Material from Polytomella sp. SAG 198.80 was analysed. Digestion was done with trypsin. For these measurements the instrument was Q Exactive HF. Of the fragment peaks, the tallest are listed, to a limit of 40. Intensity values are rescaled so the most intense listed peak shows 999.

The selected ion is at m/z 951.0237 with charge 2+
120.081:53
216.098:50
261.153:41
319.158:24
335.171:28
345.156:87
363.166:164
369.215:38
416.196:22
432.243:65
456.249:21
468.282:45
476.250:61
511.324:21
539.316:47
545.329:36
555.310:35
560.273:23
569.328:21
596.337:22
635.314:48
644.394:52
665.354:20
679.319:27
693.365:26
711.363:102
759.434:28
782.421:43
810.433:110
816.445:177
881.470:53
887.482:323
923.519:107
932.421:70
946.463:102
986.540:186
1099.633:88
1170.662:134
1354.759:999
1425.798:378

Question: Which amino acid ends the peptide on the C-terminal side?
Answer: K (lysine).

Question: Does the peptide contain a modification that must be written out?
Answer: None.

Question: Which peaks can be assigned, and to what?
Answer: 319.16 (y3), 432.24 (y4), 545.33 (y5), 644.39 (y6), 759.43 (y7), 816.45 (y8), 887.48 (y9), 986.54 (y10), 1099.63 (y11), 1170.66 (y12), 1354.76 (y14), 1425.80 (y15), 216.10 (b2), 363.17 (b3), 476.25 (b4), 345.16 (b3-H2O), 335.17 (a3), 369.22 (int IAPS), 468.28 (int PSALV), 539.32 (int PSALVA), 120.08 (imm. F)

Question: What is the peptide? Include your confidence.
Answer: NTFIAPSALVAGDVIIGDK (99%)

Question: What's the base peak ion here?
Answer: That peak, m/z 1354.759, is y14: the last 14 residues (PSALVAGDVIIGDK), charge 1+.

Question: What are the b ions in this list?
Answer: b2, b3 and b4.

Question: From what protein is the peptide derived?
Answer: Uncharacterized protein (PPAR00522_LOCUS17385, A0A7S0VIV4, Polytomella parva), residues 59 to 77.

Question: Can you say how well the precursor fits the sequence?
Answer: Expected m/z 951.0226; deviation +1.2 ppm.